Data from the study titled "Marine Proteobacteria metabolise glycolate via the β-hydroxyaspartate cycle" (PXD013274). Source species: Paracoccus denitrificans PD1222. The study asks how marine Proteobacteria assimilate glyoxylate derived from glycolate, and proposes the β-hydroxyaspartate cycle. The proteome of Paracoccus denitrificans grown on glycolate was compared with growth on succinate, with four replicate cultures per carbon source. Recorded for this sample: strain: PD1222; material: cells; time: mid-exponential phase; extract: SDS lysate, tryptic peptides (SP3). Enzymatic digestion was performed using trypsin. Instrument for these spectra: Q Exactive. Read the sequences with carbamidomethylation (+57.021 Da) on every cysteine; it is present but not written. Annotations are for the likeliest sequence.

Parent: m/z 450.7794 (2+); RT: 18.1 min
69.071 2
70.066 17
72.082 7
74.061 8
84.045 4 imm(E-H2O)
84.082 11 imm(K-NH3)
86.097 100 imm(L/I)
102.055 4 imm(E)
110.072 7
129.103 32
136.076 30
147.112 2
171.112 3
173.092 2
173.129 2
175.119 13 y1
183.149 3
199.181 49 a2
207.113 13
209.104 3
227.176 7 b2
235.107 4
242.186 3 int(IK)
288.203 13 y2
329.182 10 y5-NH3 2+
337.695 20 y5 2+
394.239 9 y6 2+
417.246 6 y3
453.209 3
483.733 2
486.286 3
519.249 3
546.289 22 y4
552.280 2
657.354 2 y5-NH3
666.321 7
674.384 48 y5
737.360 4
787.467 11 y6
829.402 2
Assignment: IIKEELR (very high)
Mods: none | Calculated mass: 899.5440 Da | Cleavages seen: 6 of 6 | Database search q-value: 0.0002 | Protein match: Inositol-1-monophosphatase (Pden_0707, A1AZX5) | Species: Paracoccus denitrificans | Precursor neutral mass: 899.544 Da | Order taken from the database: none